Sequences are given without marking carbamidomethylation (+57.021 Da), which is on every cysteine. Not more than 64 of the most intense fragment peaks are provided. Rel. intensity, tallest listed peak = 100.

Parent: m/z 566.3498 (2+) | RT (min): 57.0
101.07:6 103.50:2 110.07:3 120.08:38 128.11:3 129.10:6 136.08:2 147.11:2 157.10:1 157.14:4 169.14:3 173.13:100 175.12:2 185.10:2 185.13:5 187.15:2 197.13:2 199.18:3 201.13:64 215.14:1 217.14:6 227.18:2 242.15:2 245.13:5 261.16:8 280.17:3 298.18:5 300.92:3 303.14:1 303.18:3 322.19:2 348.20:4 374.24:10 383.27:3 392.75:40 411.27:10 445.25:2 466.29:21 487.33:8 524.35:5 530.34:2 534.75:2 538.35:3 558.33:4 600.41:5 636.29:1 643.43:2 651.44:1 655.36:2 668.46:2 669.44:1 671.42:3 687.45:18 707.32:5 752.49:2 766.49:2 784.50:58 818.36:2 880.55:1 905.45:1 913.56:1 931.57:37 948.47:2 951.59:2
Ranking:
#1 TVFPSLLIGGK: 0.99
Mods: none
Precursor mass error: +13.3 ppm
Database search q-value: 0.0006
Protein: serine-type D-Ala-D-Ala carboxypeptidase (RAK27_15080, A0AAW9K5Y1)
Organism: Carnobacterium maltaromaticum
Measured neutral mass: 1130.685 Da
Residues the ladder does not order: T1-V2
Interpreted peaks: 173.13 is a(2), 201.13 is b(2), 784.50 is y(8), 392.75 is y(8)++, 120.08 is imm. F, 931.57 is y(9), 466.29 is y(9)++, 687.45 is y(7), 374.24 is y(4), 411.27 is PSLL internal, 261.16 is y(3), 487.33 is y(5), 129.10 is y(1)-H2O, 217.14 is FP-CO internal, 245.13 is FP internal, 298.18 is PSL internal, 524.35 is PSLLI internal, 600.41 is y(6), 348.20 is b(3), 280.17 is PSL-H2O internal, 199.18 is LL-CO internal, 185.10 is PS internal, 147.11 is y(1), 445.25 is b(4), 227.18 is LL internal, 766.49 is y(8)-H2O, 913.56 is y(9)-H2O, 669.44 is y(7)-H2O, 157.10 is PS-CO internal

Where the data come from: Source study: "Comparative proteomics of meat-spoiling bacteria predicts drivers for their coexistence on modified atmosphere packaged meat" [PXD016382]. Recorded for this sample: material: bacterial cells; medium: meat simulation medium; time: exponential growth phase. Digestion enzyme: trypsin. MS instrument: Q Exactive HF-X | fragmentation: HCD.